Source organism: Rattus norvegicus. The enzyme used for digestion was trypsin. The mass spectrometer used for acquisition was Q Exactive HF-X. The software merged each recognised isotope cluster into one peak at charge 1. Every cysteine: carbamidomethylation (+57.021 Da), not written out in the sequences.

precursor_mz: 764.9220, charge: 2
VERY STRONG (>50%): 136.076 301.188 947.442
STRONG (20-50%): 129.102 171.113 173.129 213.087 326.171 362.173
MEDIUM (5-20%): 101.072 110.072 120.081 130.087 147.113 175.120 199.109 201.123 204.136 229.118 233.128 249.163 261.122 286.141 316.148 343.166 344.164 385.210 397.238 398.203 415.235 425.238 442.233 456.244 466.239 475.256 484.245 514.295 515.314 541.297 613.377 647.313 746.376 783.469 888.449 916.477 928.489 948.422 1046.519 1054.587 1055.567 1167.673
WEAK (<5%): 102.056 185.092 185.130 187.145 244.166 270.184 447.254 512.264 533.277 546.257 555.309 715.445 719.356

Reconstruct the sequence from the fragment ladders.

The uncharged mass of the precursor at m/z 764.9220 (2+) is 1527.829 Da.

y-ion ladder, read starting at the C-terminus, from H2O plus a proton (19.018):
y1 147.113: +128.095 = K
y2 204.136: +57.023 = G
y3 301.188: +97.052 = P
y4 415.235: +114.047 = N
y5 514.295: +99.060 = V
y6 613.377: +99.082 = V
y8 783.469: +170.092 = a gap (could be A + V, or G + L/I, in either order)
y(n) 1054.587: +271.118 = a gap (could be D + R, in either order)
y(n) 1167.673: +113.086 = L/I
Gap between the last y ion and the whole peptide (MH+): 361.16 = a gap of unknown composition

b series (read from the N-terminus; start 1.007, a proton):
b2 199.109: +198.102 = a gap (could be P + T, in either order)
b3 362.173: +163.064 = Y
b4 475.256: +113.083 = L/I
b6 647.313: +172.057 = a gap (could be D + G, in either order)
b7 746.376: +99.063 = V
b9 916.477: +170.101 = a gap (could be A + V, or G + L/I, in either order)

Together the steps give [gap 198.102]YL[gap 172.057]V[gap 170.101]VVNPGK, with each open stretch written as its mass. I and L are not distinguished.

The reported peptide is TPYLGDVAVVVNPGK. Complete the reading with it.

TP weighs 198.100, for the gap of 198.102.
GD weighs 172.048, for the gap of 172.057.
AV weighs 170.106, for the gap of 170.101.
The whole peptide comes to 1527.830 Da, against 1527.829 measured.

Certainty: firm
Annotation:
  147.113 y(1)
  204.136 y(2)
  301.188 y(3)
  415.235 y(4)
  514.295 y(5)
  613.377 y(6)
  783.469 y(8)
  1054.587 y(11)
  1167.673 y(12)
  199.109 b(2)
  362.173 b(3)
  475.256 b(4)
  647.313 b(6)
  746.376 b(7)
  916.477 b(9)
  129.102 y(1)-H2O
  130.087 y(1)-NH3
  398.203 y(4)-NH3
  344.164 b(3)-H2O
  171.113 a(2)
  233.128 internal PY-CO
  261.122 internal PY
  270.184 internal VAV
  286.141 internal LGD
  385.210 internal LGDV
  546.257 internal PYLGD
  136.076 imm Y